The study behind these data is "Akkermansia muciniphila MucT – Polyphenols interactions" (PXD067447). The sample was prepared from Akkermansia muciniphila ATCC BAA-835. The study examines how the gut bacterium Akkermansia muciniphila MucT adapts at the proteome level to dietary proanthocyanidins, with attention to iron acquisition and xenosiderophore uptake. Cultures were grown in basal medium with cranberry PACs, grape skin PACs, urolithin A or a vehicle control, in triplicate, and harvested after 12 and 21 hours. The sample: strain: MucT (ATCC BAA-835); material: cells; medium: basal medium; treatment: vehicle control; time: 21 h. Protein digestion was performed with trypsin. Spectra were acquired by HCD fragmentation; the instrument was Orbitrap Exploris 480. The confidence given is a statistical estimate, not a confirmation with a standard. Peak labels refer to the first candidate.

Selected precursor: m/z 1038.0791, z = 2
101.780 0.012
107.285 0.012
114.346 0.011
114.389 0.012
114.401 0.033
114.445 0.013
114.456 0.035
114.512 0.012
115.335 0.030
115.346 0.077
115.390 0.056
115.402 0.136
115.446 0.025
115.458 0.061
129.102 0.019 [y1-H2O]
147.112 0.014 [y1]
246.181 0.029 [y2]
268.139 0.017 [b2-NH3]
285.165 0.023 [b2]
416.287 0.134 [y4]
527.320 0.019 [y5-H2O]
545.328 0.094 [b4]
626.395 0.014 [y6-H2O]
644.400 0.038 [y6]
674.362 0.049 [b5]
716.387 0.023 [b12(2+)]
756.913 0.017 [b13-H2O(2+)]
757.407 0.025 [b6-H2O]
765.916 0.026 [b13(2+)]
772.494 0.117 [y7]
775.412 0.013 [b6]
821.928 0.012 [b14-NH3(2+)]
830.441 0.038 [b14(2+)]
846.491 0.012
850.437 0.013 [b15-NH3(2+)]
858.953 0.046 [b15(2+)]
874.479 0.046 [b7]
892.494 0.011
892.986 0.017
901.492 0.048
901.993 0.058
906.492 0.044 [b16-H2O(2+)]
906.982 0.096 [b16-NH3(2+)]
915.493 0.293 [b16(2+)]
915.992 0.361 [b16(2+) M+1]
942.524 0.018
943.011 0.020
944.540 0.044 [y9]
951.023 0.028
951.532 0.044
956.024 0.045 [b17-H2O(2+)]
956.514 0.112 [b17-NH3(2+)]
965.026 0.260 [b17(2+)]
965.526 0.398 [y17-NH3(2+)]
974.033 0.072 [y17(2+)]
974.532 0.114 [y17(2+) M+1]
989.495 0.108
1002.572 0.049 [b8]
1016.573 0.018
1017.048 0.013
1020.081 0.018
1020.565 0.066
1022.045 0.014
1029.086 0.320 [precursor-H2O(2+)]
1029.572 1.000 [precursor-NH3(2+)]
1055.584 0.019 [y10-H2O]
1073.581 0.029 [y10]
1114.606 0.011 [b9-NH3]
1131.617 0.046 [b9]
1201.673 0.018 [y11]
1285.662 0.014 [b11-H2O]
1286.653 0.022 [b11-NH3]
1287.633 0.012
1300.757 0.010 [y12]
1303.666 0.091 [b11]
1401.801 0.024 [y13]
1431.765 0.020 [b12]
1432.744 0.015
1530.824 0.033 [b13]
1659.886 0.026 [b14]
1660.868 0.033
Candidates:
1) QRFLETVKEGDKVEGIVK (confidence 50%)
2) QRFLETVKEGDKVEGLVK (confidence 50%)
The sequence fits with Ile and with Leu.
Measured neutral mass: 2074.144 Da